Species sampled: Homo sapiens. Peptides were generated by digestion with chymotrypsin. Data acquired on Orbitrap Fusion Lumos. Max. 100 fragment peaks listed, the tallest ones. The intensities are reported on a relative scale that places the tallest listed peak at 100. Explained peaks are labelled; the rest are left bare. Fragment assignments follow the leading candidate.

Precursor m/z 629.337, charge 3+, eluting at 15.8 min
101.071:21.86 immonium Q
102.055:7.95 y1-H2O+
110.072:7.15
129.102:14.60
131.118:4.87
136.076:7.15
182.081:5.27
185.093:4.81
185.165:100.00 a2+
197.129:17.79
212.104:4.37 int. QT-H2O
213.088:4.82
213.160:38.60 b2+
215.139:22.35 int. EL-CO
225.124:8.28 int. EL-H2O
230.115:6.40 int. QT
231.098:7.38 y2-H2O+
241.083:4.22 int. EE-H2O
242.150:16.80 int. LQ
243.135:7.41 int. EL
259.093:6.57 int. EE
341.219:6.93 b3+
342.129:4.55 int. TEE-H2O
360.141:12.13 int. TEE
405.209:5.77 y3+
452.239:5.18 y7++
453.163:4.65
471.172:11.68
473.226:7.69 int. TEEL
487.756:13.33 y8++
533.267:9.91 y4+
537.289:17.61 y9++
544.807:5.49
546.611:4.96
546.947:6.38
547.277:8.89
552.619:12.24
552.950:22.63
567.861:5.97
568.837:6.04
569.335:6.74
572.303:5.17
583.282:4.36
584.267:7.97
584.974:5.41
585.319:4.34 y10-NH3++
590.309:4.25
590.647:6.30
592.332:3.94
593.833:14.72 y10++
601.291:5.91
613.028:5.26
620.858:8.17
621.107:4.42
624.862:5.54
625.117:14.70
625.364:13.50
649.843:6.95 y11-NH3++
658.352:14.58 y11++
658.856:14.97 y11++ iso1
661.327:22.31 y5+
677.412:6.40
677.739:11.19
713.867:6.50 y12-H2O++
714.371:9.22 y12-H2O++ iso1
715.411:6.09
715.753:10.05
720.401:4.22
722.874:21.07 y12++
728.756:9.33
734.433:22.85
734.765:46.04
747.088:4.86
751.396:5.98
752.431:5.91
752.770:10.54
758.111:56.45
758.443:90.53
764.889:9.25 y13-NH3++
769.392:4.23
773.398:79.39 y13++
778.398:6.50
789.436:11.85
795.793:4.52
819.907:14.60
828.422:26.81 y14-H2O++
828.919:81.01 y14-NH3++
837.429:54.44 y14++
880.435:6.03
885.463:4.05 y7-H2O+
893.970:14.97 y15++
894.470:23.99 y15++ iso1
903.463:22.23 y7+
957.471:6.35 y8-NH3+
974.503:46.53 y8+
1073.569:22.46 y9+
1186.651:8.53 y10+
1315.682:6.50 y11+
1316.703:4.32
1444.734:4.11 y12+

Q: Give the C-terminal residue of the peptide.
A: T (threonine).

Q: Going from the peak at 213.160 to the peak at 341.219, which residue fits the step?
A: The match is glutamine (Q): gap 128.059, residue mass 128.059.

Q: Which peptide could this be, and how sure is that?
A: VLQTEELVANKQQRET
Match probability: 0.99

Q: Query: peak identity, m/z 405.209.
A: m/z: 405.209 | Ion: y3+ | Description: the last 3 residues (RET), charge 1+

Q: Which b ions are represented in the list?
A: b2 and b3.

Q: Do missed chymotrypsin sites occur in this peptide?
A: 2 found, after L2 and L7.

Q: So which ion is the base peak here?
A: The signal at m/z 185.165 is annotated a2+: the first 2 residues (VL), charge 1+, minus CO.